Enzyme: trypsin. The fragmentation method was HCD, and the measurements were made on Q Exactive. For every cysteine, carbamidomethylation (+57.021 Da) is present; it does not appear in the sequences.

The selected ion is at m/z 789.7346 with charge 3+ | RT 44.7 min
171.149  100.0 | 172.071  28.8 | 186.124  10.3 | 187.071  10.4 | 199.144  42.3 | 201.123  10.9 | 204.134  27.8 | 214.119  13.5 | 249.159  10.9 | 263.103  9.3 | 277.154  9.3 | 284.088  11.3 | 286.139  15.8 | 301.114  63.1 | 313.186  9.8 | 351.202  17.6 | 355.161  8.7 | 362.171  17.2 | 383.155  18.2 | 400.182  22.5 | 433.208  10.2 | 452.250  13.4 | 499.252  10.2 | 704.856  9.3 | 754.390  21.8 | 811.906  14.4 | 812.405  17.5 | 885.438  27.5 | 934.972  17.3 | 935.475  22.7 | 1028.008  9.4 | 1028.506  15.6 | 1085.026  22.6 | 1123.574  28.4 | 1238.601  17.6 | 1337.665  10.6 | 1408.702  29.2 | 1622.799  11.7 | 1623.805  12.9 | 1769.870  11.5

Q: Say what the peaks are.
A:
- y2 +GK, 204.134
- y3 +F, 351.202
- y4 +T, 452.250
- y10, 1123.574
- y11 +D, 1238.601
- y12 +V, 1337.665
- y13 +A, 1408.702
- y13++, 704.856
- y14++ +V, 754.390
- y15 +D, 1622.799
- y15++, 811.906
- y16 +F, 1769.870
- y16++, 885.438
- y17++ +V, 934.972
- y19++ +GE, 1028.008
- y20++ +N, 1085.026
- b2 +VV, 199.144
- b3 +N, 313.186
- b5 +GE, 499.252
- y2-H2O, 186.124
- a2, 171.149
- internal-NG, 172.071
- internal-GE, 187.071
- internal-VN, 214.119
- internal-FD, 263.103
- internal-GEV, 286.139
- internal-NGE, 301.114
- internal-VFD, 362.171
- internal-VNGE, 400.182
- internal-GEVF, 433.208
- y15++ 13C, 812.405
- y17++ 13C, 935.475
- y19++ 13C, 1028.506
- y15 13C, 1623.805

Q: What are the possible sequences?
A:
  VVNGEVFDVAVDLREGSETFGK, 99%

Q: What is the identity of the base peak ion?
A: The peak at m/z 171.149 is a2: the first 2 residues (VV), charge 1+, minus CO.